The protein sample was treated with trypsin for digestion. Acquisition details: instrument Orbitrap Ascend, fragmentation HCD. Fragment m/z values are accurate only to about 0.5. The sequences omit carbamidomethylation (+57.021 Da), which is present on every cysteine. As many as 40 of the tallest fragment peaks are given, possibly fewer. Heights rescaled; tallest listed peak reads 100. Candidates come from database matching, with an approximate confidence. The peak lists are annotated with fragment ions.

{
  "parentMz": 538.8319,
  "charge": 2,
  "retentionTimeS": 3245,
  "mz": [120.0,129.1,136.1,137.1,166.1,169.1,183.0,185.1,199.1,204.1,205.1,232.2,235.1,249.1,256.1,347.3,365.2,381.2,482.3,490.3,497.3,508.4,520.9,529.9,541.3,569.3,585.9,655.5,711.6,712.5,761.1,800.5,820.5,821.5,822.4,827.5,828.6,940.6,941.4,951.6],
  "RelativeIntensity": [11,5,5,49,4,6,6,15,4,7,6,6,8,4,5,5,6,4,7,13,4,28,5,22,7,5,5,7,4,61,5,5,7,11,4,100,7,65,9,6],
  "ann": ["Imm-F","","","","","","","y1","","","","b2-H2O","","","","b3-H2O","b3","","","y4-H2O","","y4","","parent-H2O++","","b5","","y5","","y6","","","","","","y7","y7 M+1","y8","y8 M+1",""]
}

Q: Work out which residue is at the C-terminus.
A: Arginine, symbol R.

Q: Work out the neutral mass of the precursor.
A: 1075.649 Da, which is the difference m/z − 1.00728 multiplied by 2.

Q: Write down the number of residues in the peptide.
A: Its length is 9 residues.

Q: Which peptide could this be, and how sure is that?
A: K[+8.0142]LDGFPLLR[+10.0083] 99%

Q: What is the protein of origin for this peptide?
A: U2 small nuclear ribonucleoprotein A' (SNRPA1, P09661), residues 56 to 64.